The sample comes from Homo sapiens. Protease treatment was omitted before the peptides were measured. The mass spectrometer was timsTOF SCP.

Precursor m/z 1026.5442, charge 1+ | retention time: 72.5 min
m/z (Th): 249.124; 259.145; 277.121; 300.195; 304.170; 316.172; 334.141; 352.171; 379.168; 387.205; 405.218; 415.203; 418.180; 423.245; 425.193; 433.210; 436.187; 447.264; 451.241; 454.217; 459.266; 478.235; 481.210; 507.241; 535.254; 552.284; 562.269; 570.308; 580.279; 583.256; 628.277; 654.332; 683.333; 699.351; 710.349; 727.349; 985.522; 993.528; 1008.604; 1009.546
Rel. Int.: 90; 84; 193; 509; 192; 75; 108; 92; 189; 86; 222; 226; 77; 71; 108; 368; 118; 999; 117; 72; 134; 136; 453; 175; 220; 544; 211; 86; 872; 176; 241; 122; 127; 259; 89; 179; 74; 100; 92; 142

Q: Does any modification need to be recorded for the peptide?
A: None to report.

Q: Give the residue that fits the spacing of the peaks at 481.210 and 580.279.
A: Peak-to-peak difference 99.069; matches valine (V), residue mass 99.068.

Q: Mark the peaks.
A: y3+ 300.195 | y4+ 447.264 | b2+ 277.121 | b4+ 481.210 | b5+ 580.279 | b6+ 727.349 | b5-H2O+ 562.269 | a2+ 249.124 | a5+ 552.284 | a6+ 699.351 | internal FGV 304.170 | internal FPA 316.172 | internal EFG 334.141 | internal EFGV 433.210 | internal FGVF 451.241

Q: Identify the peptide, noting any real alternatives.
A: FEFGVFPAI
Probability correct: 0.99
Runners-up: -

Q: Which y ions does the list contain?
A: y3 and y4.

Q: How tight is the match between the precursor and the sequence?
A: The error is +14.3 ppm, given a calculated m/z of 1026.5295.